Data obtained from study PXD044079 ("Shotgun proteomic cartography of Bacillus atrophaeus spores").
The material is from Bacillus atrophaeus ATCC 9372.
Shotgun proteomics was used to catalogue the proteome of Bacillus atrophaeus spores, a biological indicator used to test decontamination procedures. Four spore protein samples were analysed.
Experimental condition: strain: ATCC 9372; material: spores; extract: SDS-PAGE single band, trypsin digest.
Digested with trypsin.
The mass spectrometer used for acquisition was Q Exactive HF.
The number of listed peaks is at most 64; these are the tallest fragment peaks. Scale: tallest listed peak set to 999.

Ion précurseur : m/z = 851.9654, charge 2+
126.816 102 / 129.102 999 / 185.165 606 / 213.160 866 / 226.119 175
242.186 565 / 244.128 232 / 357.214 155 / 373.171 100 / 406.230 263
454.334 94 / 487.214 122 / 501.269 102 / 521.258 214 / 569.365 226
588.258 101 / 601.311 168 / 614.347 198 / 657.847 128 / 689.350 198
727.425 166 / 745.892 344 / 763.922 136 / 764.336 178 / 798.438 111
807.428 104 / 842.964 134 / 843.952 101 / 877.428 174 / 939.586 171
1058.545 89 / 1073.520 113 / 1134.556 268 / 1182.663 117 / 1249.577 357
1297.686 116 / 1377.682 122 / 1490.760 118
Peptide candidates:
  LVLKDGTVINEDKTSA | confident, 99%
Mass error: +0.8 ppm
Intensity explained: 73%
Bonds covered: 11 of 15
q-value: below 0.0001
Protein: ATP-dependent Clp protease ATP-binding subunit ClpX (clpX, A0ABM5LZN5)
Residues: 405-420
Precursor neutral mass: 1701.916 Da
Assignments: 185.165 a2+, 213.160 b2+, 242.186 LK internal, 244.128 KD internal, 357.214 LKD internal, 373.171 EDK internal, 406.230 y4+, 454.334 b4+, 487.214 NEDK internal, 521.258 y5+, 569.365 b5+, 689.350 y13++, 727.425 b7+, 745.892 y14++, 763.922 b14++, 764.336 y7+, 798.438 b15-H2O++, 807.428 b15++, 842.964 precursor-H2O++, 877.428 y8+, 939.586 b9+, 1134.556 y11+, 1182.663 b11+, 1249.577 y12+, 1297.686 b12+, 1377.682 y13+, 1490.760 y14+